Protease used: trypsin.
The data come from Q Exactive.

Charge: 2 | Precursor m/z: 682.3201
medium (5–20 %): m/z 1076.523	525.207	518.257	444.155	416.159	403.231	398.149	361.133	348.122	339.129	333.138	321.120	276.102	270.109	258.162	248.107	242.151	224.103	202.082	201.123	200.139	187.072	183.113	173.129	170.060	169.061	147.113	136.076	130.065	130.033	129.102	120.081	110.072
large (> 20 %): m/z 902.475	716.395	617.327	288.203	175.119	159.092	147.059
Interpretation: EGTC[Propionamide]WVVDDIR - 99%
Mods: propionamide on C4; Theoretical neutral mass: 1362.6238 Da; Precursor mass error: +1.4 ppm; Bond coverage: 9 of 10; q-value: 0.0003
Annotated peaks: immonium W 159.092, b2-H2O 169.061, y1 175.119, b2 187.072, TC[Propionamide]-CO internal 248.107, b3-H2O 270.109, TC[Propionamide] internal 276.102, y2 288.203, C[Propionamide]W-CO internal 333.138, C[Propionamide]W internal 361.133, y3 403.231, b4-H2O 444.155, y4 518.257, y5 617.327, y6 716.395, y7 902.475, y8 1076.523